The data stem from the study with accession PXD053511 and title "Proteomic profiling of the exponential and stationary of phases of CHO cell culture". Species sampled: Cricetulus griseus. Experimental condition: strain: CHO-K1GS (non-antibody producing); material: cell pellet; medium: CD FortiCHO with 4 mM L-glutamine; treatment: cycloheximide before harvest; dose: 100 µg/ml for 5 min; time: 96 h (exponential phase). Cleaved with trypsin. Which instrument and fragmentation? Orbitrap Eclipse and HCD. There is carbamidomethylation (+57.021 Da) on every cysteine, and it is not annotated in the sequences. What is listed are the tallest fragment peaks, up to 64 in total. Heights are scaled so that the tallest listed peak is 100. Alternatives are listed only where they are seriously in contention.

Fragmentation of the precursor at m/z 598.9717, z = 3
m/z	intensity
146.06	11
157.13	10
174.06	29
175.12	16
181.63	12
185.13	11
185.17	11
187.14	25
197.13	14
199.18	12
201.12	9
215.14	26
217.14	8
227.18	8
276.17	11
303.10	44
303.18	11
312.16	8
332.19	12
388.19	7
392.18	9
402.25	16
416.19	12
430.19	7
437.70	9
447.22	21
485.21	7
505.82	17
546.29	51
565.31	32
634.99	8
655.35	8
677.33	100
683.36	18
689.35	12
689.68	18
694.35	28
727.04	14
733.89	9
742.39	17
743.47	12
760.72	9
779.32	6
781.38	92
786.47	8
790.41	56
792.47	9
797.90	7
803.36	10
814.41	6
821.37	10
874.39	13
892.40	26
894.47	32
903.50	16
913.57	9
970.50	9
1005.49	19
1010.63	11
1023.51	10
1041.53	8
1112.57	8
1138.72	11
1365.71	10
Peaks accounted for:
- 157.13: a2
- 185.13: b2
- 201.12: y2-NH3
- 332.19: y3
- 430.19: y4-NH3
- 447.22: y4
- 546.29: y5
- 677.33: y6
- 790.41: y7
- 803.36: b8-H2O
- 821.37: b8
- 874.39: b9-H2O
- 892.40: b9
- 903.50: y8
- 1005.49: b10
Possible identities: {"IAEGFSDTALIMVDNAK": "99%"}
Calculated monoisotopic mass: 1793.8870 Da; Mass error: +3.5 ppm; Matched intensity: 33%; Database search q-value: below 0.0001